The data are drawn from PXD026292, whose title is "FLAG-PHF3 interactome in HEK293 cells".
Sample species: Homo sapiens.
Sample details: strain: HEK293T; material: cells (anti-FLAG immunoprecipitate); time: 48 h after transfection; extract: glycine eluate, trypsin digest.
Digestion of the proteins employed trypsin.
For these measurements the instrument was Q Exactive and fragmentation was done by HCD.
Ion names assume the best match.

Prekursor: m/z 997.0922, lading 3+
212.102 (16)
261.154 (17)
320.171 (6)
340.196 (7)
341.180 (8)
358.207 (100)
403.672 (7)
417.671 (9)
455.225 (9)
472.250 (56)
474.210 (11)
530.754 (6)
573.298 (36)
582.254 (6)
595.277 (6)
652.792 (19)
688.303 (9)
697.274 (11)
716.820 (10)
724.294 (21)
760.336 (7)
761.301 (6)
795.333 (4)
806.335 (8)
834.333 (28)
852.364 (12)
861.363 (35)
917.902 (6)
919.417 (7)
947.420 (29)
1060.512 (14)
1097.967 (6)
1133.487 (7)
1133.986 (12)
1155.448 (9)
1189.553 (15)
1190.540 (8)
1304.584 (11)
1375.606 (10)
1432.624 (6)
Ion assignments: 358.207 = y3, 472.250 = y4, 573.298 = y5, 861.363 = b16++, 947.420 = b8, 834.333 = b7, 724.294 = y6, 652.792 = b11++, 261.154 = y2, 212.102 = internal NP, 1189.553 = b10, 1060.512 = b9, 852.364 = b16-H2O++, 1133.986 = b22++ isotope, 697.274 = b6, 474.210 = b8++, 1304.584 = b11, 1375.606 = b12, 716.820 = b13++, 688.303 = b12++, 455.225 = y4-NH3, 1155.448 = y11, 417.671 = b7++, 341.180 = y3-NH3, 806.335 = a7, 1133.487 = b22++, 760.336 = b14++, 340.196 = y3-H2O, 919.417 = a8, 595.277 = b10++, 1097.967 = b21++, 917.902 = b17++, 320.171 = b3-H2O, 530.754 = b9++, 582.254 = b5, 1432.624 = b13, 795.333 = y7
Proposed sequence: LSHEDDHILEDAGSSDISSDAAC(+47.98)TNPNK
Estimated probability: 90%
Modifications: trioxidation on C23
Elemental formula: C118H185N35O54S
Error: +0.7 ppm
Matched intensity: 97%
Protein match: PHD finger protein 3 (PHF3, Q92576)